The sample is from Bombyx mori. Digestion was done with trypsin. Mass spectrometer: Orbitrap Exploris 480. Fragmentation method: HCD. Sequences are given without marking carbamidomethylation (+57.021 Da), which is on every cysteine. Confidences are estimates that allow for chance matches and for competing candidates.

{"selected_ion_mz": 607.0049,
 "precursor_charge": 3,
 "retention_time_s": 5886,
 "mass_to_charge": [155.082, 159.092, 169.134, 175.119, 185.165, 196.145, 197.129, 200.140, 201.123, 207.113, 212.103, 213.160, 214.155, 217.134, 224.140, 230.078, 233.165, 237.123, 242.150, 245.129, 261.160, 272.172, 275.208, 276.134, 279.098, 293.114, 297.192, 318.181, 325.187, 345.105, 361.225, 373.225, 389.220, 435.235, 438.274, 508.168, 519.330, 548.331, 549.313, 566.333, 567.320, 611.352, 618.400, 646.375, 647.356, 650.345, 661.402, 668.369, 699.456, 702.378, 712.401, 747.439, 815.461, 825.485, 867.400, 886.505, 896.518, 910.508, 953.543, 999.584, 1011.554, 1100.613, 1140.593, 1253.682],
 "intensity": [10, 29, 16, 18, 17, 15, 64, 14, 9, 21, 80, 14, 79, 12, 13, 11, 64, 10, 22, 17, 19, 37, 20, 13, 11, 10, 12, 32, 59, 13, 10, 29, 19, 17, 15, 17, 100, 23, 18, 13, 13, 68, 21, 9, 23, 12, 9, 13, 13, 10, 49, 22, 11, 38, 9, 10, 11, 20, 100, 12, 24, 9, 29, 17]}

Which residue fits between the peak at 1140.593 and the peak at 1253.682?
Subtraction gives 113.089, which matches the residue mass of leucine or isoleucine (L/I) (113.084).

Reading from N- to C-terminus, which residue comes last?
The residue is lysine (K).

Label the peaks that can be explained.
- y2+, 275.208
- y4+, 519.330
- y5+, 618.400
- y6+, 747.439
- y7+, 910.508
- y8+, 1011.554
- y9+, 1140.593
- y10+, 1253.682
- b2+, 242.150
- b5+, 566.333
- b2-H2O+, 224.140
- b4-H2O+, 435.235
- b6-H2O+, 661.402
- a2+, 214.155
- internal LPN, 325.187
- internal PFK, 373.225
- internal LPNI, 438.274

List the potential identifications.
QLPNIIETYEVPFKK
Est. probability: 99%